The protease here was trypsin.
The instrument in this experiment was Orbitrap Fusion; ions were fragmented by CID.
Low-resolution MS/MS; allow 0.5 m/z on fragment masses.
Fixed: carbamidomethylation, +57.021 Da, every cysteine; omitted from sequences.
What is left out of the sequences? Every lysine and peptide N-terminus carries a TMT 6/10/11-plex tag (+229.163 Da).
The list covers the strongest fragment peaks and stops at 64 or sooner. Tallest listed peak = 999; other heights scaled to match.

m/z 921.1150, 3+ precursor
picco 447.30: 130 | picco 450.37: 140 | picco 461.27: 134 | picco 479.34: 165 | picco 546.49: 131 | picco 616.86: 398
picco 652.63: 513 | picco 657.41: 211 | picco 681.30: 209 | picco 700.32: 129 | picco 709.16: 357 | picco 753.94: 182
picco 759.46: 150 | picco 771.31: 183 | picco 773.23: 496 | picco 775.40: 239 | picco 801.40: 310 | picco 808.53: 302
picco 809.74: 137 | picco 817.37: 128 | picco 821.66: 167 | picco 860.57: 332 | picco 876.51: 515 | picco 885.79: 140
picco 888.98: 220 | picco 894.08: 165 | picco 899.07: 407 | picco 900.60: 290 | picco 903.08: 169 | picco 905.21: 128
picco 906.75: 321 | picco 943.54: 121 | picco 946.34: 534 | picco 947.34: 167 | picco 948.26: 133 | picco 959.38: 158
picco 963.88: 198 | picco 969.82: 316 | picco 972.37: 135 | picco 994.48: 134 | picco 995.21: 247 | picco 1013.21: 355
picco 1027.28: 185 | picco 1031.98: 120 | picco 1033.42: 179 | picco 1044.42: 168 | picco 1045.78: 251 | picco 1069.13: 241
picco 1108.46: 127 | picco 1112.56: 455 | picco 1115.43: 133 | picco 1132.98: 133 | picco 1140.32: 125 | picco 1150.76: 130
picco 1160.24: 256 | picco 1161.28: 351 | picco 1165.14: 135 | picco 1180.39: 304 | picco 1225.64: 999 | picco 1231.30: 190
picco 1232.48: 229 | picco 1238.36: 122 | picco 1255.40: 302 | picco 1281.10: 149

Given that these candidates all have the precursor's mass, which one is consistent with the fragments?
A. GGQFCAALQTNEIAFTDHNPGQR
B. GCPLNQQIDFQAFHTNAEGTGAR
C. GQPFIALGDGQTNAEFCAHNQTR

Choice B, GCPLNQQIDFQAFHTNAEGTGAR. Matching b and y ions: 2 for A, 18 for B and 7 for C.

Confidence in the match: 99%
Fragment ions: 753.94 (y14++), 771.31 (b5), 801.40 (b12++), 899.07 (b6), 943.54 (b14++), 995.21 (y10-H2O), 1013.21 (y10), 1027.28 (b7), 1140.32 (b8), 1150.76 (b18++), 1160.24 (y11), 1231.30 (y12), 1238.36 (b9-NH3 or y22++), 1255.40 (b9)